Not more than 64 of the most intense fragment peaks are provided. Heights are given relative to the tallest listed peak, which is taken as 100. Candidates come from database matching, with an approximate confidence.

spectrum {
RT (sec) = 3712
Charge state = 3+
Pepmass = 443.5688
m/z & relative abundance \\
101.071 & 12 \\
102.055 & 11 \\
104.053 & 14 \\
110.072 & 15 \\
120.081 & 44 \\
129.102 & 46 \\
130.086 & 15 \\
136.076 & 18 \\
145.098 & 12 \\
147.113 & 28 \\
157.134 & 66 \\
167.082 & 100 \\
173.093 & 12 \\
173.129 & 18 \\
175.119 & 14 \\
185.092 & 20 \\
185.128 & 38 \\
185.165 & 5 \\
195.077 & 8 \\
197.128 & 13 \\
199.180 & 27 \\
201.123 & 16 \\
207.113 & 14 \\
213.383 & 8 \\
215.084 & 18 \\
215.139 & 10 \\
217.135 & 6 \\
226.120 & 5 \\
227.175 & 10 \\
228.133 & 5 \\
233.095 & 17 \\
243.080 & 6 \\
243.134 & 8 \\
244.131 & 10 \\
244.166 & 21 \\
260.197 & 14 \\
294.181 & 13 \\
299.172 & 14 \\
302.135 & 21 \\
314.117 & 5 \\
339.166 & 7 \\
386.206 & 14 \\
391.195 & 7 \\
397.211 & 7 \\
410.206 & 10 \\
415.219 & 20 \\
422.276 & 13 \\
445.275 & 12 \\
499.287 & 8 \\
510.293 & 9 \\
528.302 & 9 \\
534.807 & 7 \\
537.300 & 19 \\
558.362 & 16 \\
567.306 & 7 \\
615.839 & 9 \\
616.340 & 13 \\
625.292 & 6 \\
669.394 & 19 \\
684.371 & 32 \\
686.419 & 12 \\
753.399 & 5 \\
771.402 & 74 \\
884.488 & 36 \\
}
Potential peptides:
1. EMALLSFDKFK: 0.99
Chemical formula: C62H97N13O17S; Mass error: -0.0 ppm; Share of listed intensity explained: 37%; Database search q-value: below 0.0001; Order not fixed by the main ion series: E1-M2
Assigned peaks: 147.11 y1, 294.18 y2, 422.28 y3, 537.30 y4, 684.37 y5, 771.40 y6, 386.21 y6^2, 884.49 y7, 499.29 y8^2, 534.81 y9^2, 129.10 y1-H2O, 130.09 y1-NH3, 753.40 y6-H2O, 243.08 b2-H2O, 314.12 b3-H2O, 102.06 a1, 233.10 a2, 391.20 int. FDK, 104.05 immonium M, 120.08 immonium F

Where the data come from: The sample was obtained from Maribacter sp. MAR_2009_72. Enzymatic digestion was performed using trypsin. Run on Q Exactive HF, fragmented with HCD.